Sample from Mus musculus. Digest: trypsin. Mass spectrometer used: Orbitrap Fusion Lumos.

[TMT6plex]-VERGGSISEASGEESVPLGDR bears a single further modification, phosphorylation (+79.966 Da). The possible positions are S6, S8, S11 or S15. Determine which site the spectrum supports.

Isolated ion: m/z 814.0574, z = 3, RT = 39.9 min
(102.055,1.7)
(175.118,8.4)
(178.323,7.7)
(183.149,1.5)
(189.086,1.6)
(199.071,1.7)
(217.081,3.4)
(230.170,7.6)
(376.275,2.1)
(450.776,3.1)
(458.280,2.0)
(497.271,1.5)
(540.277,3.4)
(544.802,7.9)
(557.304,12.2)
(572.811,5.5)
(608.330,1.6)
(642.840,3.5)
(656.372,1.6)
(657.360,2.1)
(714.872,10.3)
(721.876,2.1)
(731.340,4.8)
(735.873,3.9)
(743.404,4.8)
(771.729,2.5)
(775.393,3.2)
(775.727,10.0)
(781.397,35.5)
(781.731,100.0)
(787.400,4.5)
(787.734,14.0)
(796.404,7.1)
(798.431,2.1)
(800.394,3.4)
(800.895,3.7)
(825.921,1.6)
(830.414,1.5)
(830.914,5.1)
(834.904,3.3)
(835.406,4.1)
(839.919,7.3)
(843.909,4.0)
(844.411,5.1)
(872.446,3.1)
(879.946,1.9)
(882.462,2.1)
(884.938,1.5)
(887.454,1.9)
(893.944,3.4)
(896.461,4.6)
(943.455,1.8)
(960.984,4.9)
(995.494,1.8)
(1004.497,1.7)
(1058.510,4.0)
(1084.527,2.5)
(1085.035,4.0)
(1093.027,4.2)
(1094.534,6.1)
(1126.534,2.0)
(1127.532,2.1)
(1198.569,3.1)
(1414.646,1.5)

The modification resides on S11; written in full, [TMT6plex]-VERGGSISEAS[Phospho]GEESVPLGDR. The ions b9 2+ at 572.811 and b10 2+ at 608.330 fit S11 and not S8. The fragment evidence, y7 at 743.404, y8 at 872.446 and y10 at 1058.510, agrees with S11 but not with S15. Judged by b9 2+ at 572.811 and b10 2+ at 608.330, the fit is to S11 and not to S6.

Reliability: confident
Assigned peaks: y1 (175.118); y5 (557.304); y6 (656.372); y7 (743.404); y8 (872.446); y10 (1058.510); b2 (458.280); b9 2+ (572.811); b10 2+ (608.330); y5-NH3 (540.277); y11-H3PO4 (1127.532); y12-H3PO4 (1198.569); y14-H3PO4 (1414.646); b6-NH3 (798.431); b11-H3PO4 2+ (642.840); b13-H3PO4 2+ (735.873); b14-H3PO4 2+ (800.394); b15-H3PO4 2+ (843.909); b20-H3PO4 2+ (1084.527); precursor-H3PO4 3+ (781.397); imm. E (102.055); whole tag (230.170); b14-H3PO4 2+ 13C (800.895); b15-H3PO4 2+ 13C (844.411); b20-H3PO4 2+ 13C (1085.035)